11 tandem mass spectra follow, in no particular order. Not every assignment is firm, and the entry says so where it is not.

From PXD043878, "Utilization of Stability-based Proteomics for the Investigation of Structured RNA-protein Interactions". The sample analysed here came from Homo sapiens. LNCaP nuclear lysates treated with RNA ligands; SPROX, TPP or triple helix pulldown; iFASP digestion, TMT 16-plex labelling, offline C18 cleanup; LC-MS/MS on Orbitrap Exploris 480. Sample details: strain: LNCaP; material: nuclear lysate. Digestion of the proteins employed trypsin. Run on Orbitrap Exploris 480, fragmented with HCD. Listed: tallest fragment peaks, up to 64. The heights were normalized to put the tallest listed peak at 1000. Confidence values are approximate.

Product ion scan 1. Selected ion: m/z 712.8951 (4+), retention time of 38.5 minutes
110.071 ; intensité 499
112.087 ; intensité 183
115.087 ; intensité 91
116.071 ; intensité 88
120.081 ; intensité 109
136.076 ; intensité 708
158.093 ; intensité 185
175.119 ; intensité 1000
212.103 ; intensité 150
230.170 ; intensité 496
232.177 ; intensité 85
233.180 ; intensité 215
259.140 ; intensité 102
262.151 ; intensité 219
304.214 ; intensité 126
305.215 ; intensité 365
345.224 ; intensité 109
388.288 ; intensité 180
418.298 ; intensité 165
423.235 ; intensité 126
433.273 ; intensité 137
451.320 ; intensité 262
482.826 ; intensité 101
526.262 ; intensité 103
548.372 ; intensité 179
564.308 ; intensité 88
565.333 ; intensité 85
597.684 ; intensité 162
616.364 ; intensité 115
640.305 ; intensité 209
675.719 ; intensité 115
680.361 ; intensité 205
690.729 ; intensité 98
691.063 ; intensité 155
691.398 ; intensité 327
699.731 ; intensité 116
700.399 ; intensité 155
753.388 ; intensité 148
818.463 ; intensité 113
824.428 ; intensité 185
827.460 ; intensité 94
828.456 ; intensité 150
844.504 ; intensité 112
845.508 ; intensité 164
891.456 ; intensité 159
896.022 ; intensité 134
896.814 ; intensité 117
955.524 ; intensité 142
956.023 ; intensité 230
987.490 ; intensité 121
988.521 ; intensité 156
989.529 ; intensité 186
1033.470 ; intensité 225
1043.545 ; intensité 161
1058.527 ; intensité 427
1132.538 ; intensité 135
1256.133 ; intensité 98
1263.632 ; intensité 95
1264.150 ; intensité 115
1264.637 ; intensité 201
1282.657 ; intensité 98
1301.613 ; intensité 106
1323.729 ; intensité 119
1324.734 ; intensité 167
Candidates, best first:
1. (+304.21)-K(+304.21)LNIARNEQDAYAINSYTR: confident, 99%
Matched intensity: 36%; Residues the ladder does not order: K1-N3, I4-E8, Q9-D10, S16-T18
Peak annotations: 112.087 -> R-NH3 immonium; 136.076 -> Y immonium; 158.093 -> y1-NH3; 175.119 -> y1; 259.140 -> y2-NH3; 305.215 -> cleaved tag; 482.826 -> b3++; 526.262 -> y4; 597.684 -> b10+++; 640.305 -> y5; 675.719 -> b12+++; 753.388 -> y6; 824.428 -> y7; 896.022 -> b10++; 987.490 -> y8; 1058.527 -> y9; 1301.613 -> y11

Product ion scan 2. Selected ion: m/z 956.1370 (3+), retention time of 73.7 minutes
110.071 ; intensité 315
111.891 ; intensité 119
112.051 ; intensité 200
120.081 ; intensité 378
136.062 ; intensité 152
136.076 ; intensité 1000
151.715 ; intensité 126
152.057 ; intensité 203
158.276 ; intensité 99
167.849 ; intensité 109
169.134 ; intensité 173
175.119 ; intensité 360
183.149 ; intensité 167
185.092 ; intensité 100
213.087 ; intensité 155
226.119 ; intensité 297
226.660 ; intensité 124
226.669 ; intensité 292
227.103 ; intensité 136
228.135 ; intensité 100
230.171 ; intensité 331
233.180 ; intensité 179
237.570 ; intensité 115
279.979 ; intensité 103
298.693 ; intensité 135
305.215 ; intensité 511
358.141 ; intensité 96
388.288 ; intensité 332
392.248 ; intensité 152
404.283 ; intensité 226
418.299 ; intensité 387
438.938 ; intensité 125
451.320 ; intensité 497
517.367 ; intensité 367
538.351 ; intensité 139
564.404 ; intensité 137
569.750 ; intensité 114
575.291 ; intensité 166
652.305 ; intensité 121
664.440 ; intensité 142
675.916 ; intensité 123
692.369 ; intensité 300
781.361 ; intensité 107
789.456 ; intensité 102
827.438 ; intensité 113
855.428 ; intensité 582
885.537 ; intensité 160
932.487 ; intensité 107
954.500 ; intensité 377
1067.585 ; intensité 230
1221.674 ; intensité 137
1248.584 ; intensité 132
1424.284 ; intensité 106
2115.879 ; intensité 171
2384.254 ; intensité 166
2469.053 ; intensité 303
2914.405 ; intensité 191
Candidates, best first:
1. (+304.21)-SWGGYVLYPQVM(+15.99)EFWQGQTNR: fairly confident, 90%
Matched intensity: 35%; Residues the ladder does not order: W2-G4, Y8-Q16, G17-N20
Peak annotations: 120.081 -> F immonium; 136.076 -> Y immonium; 175.119 -> y1; 305.215 -> cleaved tag; 392.248 -> b1; 575.291 -> y5; 692.369 -> b4; 827.438 -> a5; 855.428 -> b5; 954.500 -> b6; 1067.585 -> b7; 1248.584 -> y10-CH4SO

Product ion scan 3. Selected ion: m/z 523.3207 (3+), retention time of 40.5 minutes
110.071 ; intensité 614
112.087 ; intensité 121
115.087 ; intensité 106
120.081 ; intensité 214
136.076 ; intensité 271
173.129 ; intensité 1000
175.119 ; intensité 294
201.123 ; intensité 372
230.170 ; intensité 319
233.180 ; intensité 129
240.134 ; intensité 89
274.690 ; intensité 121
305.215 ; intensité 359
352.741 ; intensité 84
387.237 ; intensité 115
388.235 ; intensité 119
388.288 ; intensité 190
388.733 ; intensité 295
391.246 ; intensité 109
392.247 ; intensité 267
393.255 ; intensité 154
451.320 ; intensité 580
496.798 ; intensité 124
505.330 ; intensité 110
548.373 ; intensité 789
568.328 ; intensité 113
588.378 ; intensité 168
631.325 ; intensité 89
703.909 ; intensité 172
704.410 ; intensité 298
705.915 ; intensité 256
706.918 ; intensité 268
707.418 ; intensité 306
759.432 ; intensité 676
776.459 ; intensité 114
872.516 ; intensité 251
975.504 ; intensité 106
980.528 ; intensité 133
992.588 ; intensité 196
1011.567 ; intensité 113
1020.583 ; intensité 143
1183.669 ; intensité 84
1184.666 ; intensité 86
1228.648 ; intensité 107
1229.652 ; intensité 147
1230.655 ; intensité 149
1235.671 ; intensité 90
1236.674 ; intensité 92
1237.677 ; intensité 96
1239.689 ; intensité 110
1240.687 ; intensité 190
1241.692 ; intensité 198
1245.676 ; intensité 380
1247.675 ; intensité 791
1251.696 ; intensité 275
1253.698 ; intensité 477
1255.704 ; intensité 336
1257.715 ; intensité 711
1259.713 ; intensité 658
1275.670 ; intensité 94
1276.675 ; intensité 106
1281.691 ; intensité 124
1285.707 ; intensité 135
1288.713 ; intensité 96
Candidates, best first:
1. (+304.21)-SIRDLMPK(+304.21): confident, 98%
Matched intensity: 26%; Residues the ladder does not order: R3-D4, L5-M6
Peak annotations: 112.087 -> R-NH3 immonium; 274.690 -> y2++; 305.215 -> cleaved tag; 388.235 -> y4-NH3++; 388.733 -> b4++; 392.247 -> b1; 451.320 -> y1; 505.330 -> b2; 548.373 -> y2; 759.432 -> b4-NH3; 776.459 -> b4; 872.516 -> b5-NH3; 992.588 -> a6; 1020.583 -> b6

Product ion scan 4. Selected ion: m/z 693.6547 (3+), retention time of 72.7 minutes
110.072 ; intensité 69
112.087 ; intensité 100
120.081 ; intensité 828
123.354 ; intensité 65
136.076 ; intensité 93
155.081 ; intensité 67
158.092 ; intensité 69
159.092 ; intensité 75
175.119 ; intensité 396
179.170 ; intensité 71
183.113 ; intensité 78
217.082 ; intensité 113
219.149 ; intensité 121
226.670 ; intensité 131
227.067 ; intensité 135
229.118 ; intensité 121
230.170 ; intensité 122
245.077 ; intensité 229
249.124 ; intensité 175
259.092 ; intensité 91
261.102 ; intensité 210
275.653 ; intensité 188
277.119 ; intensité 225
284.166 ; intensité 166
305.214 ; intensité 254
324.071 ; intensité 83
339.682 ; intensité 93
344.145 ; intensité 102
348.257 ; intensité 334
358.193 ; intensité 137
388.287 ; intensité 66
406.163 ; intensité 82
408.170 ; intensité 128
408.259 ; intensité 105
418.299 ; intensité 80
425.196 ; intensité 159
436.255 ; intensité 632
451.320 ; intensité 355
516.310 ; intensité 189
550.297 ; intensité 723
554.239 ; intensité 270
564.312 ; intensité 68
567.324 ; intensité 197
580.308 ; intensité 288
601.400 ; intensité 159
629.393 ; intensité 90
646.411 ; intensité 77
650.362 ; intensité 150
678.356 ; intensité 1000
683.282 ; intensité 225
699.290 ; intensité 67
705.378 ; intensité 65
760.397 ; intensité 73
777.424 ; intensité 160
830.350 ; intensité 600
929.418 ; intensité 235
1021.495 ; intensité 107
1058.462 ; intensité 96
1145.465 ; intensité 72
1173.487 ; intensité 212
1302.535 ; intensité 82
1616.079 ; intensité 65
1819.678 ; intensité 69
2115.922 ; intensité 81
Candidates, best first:
1. (+304.21)-MNQVEDEVFEEFCR: confident, 99%
Matched intensity: 68%; Residues the ladder does not order: F12-C13
Peak annotations: 112.087 -> R-NH3 immonium; 120.081 -> F immonium; 158.092 -> y1-NH3; 175.119 -> y1; 217.082 -> internal ED-CO; 227.067 -> internal ED-H2O; 229.118 -> internal VE; 245.077 -> internal ED; 249.124 -> internal FE-CO; 259.092 -> internal EE; 261.102 -> y2-NH3; 277.119 -> internal FE; 305.214 -> cleaved tag; 344.145 -> internal VED; 406.163 -> internal FEE; 408.170 -> y3-NH3; 408.259 -> a1; 425.196 -> y3; 436.255 -> b1; 550.297 -> b2; 554.239 -> y4; 650.362 -> a3; 678.356 -> b3; 683.282 -> y5; 760.397 -> b4-NH3; 777.424 -> b4; 830.350 -> y6; 929.418 -> y7; 1021.495 -> b6; 1058.462 -> y8; 1173.487 -> y9; 1302.535 -> y10

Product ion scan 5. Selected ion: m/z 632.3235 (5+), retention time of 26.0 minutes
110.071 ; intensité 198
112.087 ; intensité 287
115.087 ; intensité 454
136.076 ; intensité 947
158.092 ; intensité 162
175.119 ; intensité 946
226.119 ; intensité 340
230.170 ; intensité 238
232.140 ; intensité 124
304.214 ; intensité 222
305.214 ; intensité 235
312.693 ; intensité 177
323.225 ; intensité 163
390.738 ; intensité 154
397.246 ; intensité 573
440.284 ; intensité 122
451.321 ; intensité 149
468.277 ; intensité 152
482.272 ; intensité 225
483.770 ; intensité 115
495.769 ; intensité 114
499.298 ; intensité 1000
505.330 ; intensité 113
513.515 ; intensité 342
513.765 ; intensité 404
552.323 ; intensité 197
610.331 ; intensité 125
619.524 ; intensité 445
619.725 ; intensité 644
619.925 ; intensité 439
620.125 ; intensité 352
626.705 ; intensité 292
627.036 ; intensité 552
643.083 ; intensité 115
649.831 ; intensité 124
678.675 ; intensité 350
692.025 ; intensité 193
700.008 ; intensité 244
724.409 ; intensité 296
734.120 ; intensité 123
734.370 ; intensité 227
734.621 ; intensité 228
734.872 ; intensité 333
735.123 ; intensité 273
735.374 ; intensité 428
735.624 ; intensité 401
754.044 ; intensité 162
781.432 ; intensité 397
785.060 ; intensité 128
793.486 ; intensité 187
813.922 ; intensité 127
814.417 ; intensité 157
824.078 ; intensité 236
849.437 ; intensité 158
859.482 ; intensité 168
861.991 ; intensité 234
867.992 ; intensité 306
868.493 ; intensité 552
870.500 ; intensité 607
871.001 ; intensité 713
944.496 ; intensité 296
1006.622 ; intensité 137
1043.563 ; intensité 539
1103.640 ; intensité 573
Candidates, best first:
1. (+304.21)-YRPSM(+15.99)EGYRAPSRQDVYGPQPQVR: fairly confident, 90%
Matched intensity: 42%; Residues the ladder does not order: P3-E6, G7-R9, P11-D15, P19-Q20, P21-V23
Peak annotations: 112.087 -> R-NH3 immonium; 136.076 -> Y immonium; 158.092 -> y1-NH3; 175.119 -> y1; 305.214 -> cleaved tag; 312.693 -> b2++; 440.284 -> a1; 468.277 -> b1; 482.272 -> y4-NH3; 499.298 -> y4; 610.331 -> y5-NH3; 619.524 -> precursor-CH4SO^5; 619.725 -> precursor-CH4SO^5 iso1; 619.925 -> precursor-CH4SO^5 iso2; 620.125 -> precursor-CH4SO^5 iso3; 692.025 -> y18+++; 724.409 -> y6; 781.432 -> y7; 813.922 -> y14++; 814.417 -> y14++ iso1; 849.437 -> y15++; 944.496 -> y8; 1043.563 -> y9

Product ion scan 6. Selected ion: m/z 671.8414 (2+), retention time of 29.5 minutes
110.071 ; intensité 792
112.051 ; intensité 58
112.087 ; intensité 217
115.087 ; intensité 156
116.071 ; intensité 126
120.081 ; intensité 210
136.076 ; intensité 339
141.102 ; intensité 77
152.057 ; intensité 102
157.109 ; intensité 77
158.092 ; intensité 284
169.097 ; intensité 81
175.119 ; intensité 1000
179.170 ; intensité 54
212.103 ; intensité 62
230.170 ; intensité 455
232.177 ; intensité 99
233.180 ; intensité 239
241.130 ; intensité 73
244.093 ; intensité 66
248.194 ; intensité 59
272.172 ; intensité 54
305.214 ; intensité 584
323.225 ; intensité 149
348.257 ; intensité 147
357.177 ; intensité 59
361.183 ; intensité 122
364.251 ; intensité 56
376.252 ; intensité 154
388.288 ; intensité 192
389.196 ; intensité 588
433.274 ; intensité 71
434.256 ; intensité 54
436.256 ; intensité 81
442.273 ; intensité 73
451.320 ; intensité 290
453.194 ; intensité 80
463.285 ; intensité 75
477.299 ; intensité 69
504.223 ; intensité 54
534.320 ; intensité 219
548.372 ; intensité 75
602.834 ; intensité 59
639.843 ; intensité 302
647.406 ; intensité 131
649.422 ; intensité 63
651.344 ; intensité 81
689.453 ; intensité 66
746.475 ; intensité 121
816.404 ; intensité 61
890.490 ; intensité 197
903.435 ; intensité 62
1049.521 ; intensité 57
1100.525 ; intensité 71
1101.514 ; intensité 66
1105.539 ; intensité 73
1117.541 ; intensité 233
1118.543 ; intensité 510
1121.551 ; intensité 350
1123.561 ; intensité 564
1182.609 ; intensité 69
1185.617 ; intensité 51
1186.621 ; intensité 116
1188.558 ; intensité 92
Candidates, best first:
1. (+304.21)-ASALQDM(+15.99)MR: tentative, 50%
2. (+304.21)-ASALQDMM(+15.99)R: tentative, 50%
Localization is not certain.
Peak annotations, taking the likeliest candidate: 112.087 -> R-NH3 immonium; 157.109 -> y1-H2O; 158.092 -> y1-NH3; 175.119 -> y1; 305.214 -> cleaved tag; 348.257 -> a1; 357.177 -> internal LQD; 376.252 -> b1; 389.196 -> y3-CH4SO; 453.194 -> y3; 463.285 -> b2; 504.223 -> y4-CH4SO; 534.320 -> b3; 639.843 -> precursor-CH4SO++; 647.406 -> b4; 816.404 -> y7-CH4SO; 890.490 -> b6; 903.435 -> y8-CH4SO

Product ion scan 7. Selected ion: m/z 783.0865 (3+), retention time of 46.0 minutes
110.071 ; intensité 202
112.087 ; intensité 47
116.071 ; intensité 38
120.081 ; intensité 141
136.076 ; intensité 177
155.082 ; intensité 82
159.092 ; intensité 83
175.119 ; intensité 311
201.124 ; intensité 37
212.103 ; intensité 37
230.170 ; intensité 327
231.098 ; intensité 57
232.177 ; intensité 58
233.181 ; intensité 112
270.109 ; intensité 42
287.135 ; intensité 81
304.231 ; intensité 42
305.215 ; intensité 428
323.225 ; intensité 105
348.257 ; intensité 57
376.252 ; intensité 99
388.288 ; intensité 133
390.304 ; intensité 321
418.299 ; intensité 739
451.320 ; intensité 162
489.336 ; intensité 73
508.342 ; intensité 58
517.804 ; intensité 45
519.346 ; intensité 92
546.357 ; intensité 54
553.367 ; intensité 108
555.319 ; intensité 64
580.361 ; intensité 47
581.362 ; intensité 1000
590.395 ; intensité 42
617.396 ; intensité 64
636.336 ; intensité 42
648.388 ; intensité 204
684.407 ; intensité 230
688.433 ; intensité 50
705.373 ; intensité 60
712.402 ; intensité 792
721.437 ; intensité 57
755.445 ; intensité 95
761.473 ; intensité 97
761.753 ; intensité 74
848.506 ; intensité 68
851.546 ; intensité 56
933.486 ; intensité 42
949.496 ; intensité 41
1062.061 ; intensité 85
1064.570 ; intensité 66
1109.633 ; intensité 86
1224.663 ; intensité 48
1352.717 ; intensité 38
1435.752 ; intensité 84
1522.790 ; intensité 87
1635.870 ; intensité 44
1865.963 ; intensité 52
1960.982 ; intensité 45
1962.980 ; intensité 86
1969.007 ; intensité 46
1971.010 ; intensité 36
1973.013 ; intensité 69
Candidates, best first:
1. (+304.21)-LTELSM(+15.99)QDEELMK(+304.21)R: confident, 99%
Matched intensity: 36%; Residues the ladder does not order: L11-K13
Peak annotations: 112.087 -> R-NH3 immonium; 175.119 -> y1; 305.215 -> cleaved tag; 390.304 -> a1; 418.299 -> b1; 519.346 -> b2; 555.319 -> y6++; 590.395 -> y2-NH3; 648.388 -> b3; 721.437 -> y3-NH3; 761.473 -> b4; 761.753 -> precursor-CH4SO+++; 848.506 -> b5; 851.546 -> y4; 1109.633 -> y6; 1224.663 -> y7; 1352.717 -> y8; 1435.752 -> y9-CH4SO; 1522.790 -> y10-CH4SO; 1635.870 -> y11-CH4SO; 1865.963 -> y13-CH4SO

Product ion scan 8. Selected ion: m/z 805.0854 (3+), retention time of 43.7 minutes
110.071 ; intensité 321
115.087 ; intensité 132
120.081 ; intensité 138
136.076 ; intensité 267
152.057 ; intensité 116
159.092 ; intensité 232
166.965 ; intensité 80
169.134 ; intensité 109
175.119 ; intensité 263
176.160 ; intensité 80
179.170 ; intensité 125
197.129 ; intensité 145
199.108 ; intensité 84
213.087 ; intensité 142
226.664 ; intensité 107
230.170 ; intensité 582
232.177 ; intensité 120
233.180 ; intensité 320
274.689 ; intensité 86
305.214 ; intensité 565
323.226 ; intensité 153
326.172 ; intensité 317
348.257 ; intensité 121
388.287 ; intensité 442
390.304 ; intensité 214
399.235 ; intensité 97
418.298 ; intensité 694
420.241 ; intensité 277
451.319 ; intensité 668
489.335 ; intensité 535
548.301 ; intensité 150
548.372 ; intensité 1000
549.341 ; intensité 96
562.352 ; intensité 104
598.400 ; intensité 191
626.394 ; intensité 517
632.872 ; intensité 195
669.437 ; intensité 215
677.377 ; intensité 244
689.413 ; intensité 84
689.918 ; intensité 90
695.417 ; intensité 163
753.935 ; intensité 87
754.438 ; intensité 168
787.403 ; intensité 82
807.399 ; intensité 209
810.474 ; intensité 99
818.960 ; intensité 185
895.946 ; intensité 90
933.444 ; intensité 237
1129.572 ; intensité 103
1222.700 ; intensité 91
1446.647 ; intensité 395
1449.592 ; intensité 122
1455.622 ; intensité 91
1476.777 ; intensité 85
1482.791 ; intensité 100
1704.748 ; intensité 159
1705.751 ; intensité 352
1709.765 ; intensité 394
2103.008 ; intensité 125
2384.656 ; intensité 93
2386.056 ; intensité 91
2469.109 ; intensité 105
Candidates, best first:
1. (+304.21)-DAGMQLQGYRYYDPK(+304.21): fairly confident, 90%
Matched intensity: 25%; Residues the ladder does not order: A2-G3, M4-Q5, L6-D13
Peak annotations: 136.076 -> Y immonium; 274.689 -> y2++; 305.214 -> cleaved tag; 420.241 -> b1; 451.319 -> y1; 548.301 -> b3; 548.372 -> y2; 807.399 -> b5; 933.444 -> b13++

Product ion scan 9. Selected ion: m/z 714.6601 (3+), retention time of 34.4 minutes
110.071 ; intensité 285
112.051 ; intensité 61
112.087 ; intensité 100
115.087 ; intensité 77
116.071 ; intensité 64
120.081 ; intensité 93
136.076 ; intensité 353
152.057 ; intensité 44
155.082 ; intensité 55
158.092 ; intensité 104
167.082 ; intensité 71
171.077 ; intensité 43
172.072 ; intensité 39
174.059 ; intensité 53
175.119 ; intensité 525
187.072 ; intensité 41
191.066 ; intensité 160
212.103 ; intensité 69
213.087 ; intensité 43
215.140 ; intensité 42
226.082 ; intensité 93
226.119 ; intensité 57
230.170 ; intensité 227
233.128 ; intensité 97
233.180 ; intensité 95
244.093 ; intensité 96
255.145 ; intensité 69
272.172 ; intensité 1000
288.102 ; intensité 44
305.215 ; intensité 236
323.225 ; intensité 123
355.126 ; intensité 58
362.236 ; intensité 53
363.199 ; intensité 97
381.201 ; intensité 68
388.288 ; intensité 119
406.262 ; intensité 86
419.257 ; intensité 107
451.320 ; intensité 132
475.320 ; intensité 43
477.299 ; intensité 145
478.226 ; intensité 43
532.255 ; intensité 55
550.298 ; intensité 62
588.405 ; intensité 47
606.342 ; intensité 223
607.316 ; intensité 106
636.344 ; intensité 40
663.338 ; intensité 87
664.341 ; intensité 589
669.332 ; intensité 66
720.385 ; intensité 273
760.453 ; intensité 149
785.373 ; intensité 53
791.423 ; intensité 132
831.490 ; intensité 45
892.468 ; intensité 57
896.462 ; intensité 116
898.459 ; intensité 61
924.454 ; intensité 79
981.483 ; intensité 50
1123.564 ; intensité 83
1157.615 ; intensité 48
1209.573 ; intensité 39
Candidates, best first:
1. (+304.21)-TAENATSGETLEENEAGD: fairly confident, 90%
Matched intensity: 18%; Residues the ladder does not order: S7-A16, G17-D18
Peak annotations: 191.066 -> y2; 244.093 -> y3-H2O; 305.215 -> cleaved tag; 406.262 -> b1; 477.299 -> b2; 606.342 -> b3; 720.385 -> b4; 791.423 -> b5; 892.468 -> b6

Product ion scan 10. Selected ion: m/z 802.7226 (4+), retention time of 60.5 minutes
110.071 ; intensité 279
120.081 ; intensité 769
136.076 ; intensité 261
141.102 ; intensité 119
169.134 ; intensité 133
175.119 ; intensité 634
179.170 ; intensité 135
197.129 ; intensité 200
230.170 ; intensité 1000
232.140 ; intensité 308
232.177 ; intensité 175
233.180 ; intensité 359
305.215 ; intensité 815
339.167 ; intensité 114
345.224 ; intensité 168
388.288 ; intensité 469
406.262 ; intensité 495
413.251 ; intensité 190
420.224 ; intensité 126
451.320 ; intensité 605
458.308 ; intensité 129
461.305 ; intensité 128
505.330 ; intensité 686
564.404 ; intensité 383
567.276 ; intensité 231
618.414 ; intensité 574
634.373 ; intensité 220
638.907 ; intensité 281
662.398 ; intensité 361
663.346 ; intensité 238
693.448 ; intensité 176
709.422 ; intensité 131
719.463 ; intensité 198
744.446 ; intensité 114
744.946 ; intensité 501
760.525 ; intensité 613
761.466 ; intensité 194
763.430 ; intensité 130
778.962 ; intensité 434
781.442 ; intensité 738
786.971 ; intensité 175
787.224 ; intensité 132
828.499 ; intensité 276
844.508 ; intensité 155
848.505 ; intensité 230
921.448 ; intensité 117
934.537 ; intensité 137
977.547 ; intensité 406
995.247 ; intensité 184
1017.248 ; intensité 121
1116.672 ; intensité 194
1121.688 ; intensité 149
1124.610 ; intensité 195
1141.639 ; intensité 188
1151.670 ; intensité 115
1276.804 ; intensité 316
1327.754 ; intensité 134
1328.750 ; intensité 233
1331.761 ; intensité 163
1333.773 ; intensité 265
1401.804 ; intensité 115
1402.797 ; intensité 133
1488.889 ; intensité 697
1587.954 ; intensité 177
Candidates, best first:
1. (+304.21)-TVITEEFK(+304.21)VPDK(+304.21)M(+15.99)VGFIIGR: confident, 99%
Matched intensity: 46%; Residues the ladder does not order: P10-D11, K12-M13, G15-F16
Peak annotations: 120.081 -> F immonium; 175.119 -> y1; 232.140 -> y2; 305.215 -> cleaved tag; 345.224 -> y3; 406.262 -> b1; 458.308 -> y4; 505.330 -> b2; 618.414 -> b3; 662.398 -> y6; 709.422 -> internal EFK(+304.21); 719.463 -> b4; 744.446 -> y14+++; 761.466 -> y7; 778.962 -> b8++; 828.499 -> b9++; 844.508 -> y8-CH4SO; 848.505 -> b5; 934.537 -> b11++; 977.547 -> b6; 1124.610 -> b7; 1276.804 -> y9-CH4SO; 1401.804 -> y19++; 1488.889 -> y11-CH4SO; 1587.954 -> y12-CH4SO

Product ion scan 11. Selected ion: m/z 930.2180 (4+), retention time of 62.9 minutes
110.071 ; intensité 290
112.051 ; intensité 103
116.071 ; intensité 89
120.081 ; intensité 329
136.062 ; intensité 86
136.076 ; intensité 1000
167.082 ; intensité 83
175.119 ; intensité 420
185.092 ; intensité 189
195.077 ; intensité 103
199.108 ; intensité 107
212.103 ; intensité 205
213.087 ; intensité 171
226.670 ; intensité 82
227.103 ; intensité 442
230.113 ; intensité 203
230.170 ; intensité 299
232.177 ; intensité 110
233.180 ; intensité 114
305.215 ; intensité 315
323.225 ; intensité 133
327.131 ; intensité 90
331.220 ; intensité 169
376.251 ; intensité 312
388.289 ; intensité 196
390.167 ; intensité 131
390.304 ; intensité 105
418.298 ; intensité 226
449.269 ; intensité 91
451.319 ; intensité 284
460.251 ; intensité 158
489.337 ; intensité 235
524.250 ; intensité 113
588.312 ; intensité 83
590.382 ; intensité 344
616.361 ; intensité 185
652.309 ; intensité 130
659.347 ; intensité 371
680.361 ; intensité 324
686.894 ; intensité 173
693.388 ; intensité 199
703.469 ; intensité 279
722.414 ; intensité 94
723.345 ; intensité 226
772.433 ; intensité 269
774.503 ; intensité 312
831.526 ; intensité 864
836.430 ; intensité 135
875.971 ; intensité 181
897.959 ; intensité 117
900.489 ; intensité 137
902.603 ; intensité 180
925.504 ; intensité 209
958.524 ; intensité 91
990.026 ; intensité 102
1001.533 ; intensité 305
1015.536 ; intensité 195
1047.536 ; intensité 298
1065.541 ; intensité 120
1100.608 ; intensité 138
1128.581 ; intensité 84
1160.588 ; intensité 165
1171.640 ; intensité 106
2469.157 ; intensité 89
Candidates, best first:
1. (+304.21)-IM(+15.99)DPYK(+304.21)ASYGVEDPEYAVTQLAQTTM(+15.99)R: confident, 99%
Matched intensity: 48%; Residues the ladder does not order: M2-D3, P4-K6, S8-G10, P14-E15, Y16-V18, T19-Q20, T25-M26
Peak annotations: 136.076 -> Y immonium; 175.119 -> y1; 212.103 -> y3++; 305.215 -> cleaved tag; 390.167 -> internal PEY; 390.304 -> a1; 418.298 -> b1; 460.251 -> y4-CH4SO; 524.250 -> y4; 588.312 -> y5-CH4SO; 616.361 -> b3-CH4SO; 652.309 -> y5; 659.347 -> y6-CH4SO; 680.361 -> b3; 686.894 -> b6++; 722.414 -> b7++; 723.345 -> y6; 772.433 -> y7-CH4SO; 836.430 -> y7; 875.971 -> b10++; 900.489 -> y8-CH4SO; 925.504 -> b11++; 990.026 -> b12++; 1001.533 -> y9-CH4SO; 1047.536 -> b13++; 1065.541 -> y9; 1100.608 -> y10-CH4SO; 1160.588 -> b15++; 1171.640 -> y11-CH4SO